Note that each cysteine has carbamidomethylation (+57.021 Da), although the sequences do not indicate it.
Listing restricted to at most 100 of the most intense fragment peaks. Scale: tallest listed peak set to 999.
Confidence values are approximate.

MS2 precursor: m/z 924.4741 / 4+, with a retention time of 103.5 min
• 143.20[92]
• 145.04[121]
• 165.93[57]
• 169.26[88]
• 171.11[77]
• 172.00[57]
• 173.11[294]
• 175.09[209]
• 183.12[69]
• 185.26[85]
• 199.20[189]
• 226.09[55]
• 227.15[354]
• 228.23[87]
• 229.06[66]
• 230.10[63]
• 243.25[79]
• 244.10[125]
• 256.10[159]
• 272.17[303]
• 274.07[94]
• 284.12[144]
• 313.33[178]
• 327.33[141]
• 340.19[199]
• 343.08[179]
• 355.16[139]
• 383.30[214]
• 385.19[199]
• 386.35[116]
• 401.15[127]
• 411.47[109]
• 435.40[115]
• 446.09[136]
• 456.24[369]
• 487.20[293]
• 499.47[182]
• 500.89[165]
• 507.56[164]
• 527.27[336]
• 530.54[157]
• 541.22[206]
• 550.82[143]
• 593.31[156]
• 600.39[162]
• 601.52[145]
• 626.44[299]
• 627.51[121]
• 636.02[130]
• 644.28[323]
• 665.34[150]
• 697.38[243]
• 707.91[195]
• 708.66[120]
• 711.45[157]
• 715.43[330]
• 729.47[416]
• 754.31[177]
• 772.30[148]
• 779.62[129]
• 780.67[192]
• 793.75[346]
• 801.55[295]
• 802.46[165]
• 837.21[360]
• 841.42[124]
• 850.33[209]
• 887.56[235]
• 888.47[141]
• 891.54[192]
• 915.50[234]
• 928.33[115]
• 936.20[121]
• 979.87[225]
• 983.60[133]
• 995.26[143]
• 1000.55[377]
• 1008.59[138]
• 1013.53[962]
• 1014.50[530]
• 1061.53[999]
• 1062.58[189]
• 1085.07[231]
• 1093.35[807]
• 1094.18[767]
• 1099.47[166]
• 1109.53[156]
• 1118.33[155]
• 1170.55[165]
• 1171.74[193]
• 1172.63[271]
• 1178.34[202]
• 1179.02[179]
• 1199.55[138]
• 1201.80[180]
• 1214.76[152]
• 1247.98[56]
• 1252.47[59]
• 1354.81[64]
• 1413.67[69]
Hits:
- TATAEAVAGDIVAVAGIPEIM(+15.99)IGDTLADPDHAHALPR, probability 99%
Modifications: oxidation on M21
Chemical formula: C160H260N44O54S
Intensity explained: 43%
Cleavages seen: 22 of 36
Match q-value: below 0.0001
Measured neutral mass: 3693.867 Da
Order not fixed by the main ion series: T1-A2, A4-V7, V14-A15, G16-I17, P18-E19, I20-I22, G23-D24, T25-L26, A27-D28, P29-D30, H31-A32
Annotation:
145.04 → a2
173.11 → b2
175.09 → y1
256.10 → b3-H2O
272.17 → y2
274.07 → b3
385.19 → y3
456.24 → y4
527.27 → b6-H2O
593.31 → y5
600.39 → y11++
644.28 → b7
697.38 → b8-H2O
715.43 → b8
729.47 → y20+++
754.31 → b9-H2O
772.30 → b9
793.75 → y15++
801.55 → y7
802.46 → y7 iso1
887.56 → b10
888.47 → b10 iso1
979.87 → y18++
1000.55 → b11
1013.53 → y9
1014.50 → y9 iso1
1093.35 → y20++
1099.47 → b12
1170.55 → b13
1178.34 → y22++
1199.55 → y11
1413.67 → y13

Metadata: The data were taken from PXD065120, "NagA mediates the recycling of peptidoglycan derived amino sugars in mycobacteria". In terms of species, the sample is from Mycolicibacterium smegmatis. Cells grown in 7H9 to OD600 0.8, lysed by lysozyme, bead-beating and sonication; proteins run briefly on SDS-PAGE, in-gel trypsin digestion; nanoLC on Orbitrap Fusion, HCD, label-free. Recorded for this sample: material: whole cells; medium: Middlebrook 7H9; time: mid-exponential phase (OD600 0.8); genotype: wild type. The digest was prepared with trypsin. Acquisition was done on Orbitrap Fusion. The fragment scans are low resolution (about ±0.5 m/z).